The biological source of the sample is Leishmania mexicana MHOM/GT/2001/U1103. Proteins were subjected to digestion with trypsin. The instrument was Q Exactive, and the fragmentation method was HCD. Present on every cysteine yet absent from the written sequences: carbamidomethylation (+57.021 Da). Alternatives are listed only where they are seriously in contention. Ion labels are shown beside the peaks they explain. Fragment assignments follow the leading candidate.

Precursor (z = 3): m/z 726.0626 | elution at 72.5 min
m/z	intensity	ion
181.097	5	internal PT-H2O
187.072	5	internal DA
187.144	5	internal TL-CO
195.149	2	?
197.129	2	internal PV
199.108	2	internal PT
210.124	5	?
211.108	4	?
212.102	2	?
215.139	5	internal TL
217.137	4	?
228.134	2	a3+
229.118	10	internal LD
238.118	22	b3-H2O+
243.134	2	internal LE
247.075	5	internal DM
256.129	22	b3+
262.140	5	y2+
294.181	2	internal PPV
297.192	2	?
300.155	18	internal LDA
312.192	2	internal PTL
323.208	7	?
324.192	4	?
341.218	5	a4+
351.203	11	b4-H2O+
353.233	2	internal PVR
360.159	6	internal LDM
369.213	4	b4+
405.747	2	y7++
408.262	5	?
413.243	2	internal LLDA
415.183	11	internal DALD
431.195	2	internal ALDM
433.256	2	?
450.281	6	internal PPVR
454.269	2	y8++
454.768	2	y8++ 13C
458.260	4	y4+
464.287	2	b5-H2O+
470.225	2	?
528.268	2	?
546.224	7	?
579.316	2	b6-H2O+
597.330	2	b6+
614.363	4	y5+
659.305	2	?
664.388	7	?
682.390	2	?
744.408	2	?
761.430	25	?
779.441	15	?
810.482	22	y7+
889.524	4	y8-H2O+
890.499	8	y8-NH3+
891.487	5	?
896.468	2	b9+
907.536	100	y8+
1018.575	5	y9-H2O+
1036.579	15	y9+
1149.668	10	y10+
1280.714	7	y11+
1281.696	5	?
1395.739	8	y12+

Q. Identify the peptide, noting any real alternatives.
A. GPTLLDALDMLEPPVRPVDK
Match confidence: 99%

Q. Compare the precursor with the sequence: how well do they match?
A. The calculated value is m/z 726.0609, and the resulting error is +2.3 ppm.

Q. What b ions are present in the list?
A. b3, b4, b6 and b9.

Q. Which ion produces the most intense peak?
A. Peak m/z 907.536 -> y8+: the last 8 residues (PPVRPVDK), charge 1+.

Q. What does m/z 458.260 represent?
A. m/z 458.260 is labelled y4+, which refers to the last 4 residues (PVDK), charge 1+.